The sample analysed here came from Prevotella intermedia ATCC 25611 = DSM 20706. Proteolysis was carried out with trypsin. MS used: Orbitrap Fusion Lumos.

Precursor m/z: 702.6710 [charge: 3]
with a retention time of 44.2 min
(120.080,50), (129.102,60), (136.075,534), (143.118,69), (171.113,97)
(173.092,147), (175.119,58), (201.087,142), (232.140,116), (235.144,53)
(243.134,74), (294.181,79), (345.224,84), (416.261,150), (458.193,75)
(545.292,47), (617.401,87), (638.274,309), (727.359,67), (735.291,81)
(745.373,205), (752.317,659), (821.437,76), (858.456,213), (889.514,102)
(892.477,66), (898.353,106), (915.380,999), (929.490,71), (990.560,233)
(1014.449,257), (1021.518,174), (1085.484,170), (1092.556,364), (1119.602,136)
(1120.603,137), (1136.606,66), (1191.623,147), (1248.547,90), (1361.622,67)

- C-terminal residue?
  R, that is, arginine.

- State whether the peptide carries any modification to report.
  Yes. Modification list: cysteinylation on C14.

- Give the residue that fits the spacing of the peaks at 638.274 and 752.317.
  The separation is 114.043, consistent with asparagine (N) at residue mass 114.043.

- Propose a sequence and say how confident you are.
  AETTDKVLYAVYNC(cys)ALGR [fairly confident, 90%]

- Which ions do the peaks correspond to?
  y1+ = 175.119 | y2+ = 232.140 | y3+ = 345.224 | y4+ = 416.261 | y5+ = 638.274 | y6+ = 752.317 | y7+ = 915.380 | y7++ = 458.193 | y8+ = 1014.449 | y9+ = 1085.484 | y10+ = 1248.547 | y11+ = 1361.622 | b2+ = 201.087 | b7+ = 745.373 | b8+ = 858.456 | b9+ = 1021.518 | b10+ = 1092.556 | b11+ = 1191.623 | y6-NH3+ = 735.291 | y7-NH3+ = 898.353 | b7-H2O+ = 727.359 | a2+ = 173.092 | internal-AV-CO = 143.118 | internal-AV = 171.113 | immonium Y = 136.075

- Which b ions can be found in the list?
  b2, b7, b8, b9, b10 and b11.

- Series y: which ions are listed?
  y1, y2, y3, y4, y5, y6, y7, y8, y9, y10 and y11.

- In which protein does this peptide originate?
  Alpha-2-macroglobulin domain-containing protein (PI172_0836, A0AAD1BH40), residues 95 to 112; the same sequence is also encoded elsewhere (other genes: 12).

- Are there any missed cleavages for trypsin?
  Missed cleavages: 1; C-terminal to K6.